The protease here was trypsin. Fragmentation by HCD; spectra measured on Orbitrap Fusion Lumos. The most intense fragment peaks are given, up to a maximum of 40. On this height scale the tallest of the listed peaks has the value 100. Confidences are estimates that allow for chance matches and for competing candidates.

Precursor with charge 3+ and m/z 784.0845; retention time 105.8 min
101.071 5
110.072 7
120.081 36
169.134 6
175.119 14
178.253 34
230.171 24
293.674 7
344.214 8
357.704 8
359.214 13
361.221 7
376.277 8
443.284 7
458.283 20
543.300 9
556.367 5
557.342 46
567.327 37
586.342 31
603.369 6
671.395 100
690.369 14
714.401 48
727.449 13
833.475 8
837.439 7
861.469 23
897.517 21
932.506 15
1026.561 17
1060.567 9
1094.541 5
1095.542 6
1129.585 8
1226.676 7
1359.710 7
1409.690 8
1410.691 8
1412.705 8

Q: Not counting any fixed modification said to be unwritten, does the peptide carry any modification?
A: Yes (a TMT 6/10/11-plex tag on the N-terminus and oxidation on M12).

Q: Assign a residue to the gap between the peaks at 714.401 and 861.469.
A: Subtraction gives 147.068, which matches the residue mass of phenylalanine (F) (147.068).

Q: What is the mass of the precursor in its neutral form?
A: Taking the proton mass 1.00728 off the m/z and then multiplying by 3 gives 2349.232 Da.

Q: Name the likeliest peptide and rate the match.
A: [TMT6plex]-EVQQFAQSLESM[Oxidation]GIPVSVR, probability 0.99

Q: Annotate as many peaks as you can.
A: imm(Q) (101.07); imm(F) (120.08); y1 (175.12); intact tag (230.17); b1 (359.21); y3 (361.22); b2 (458.28); y5 (557.34); b3 (586.34); b4 (714.40); y7 (727.45); a5 (833.48); b5 (861.47); y9-CH4SO (897.52); b6 (932.51); y10-CH4SO (1026.56); b7 (1060.57); b8-H2O (1129.59); y12-CH4SO (1226.68)

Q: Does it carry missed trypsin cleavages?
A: No, none.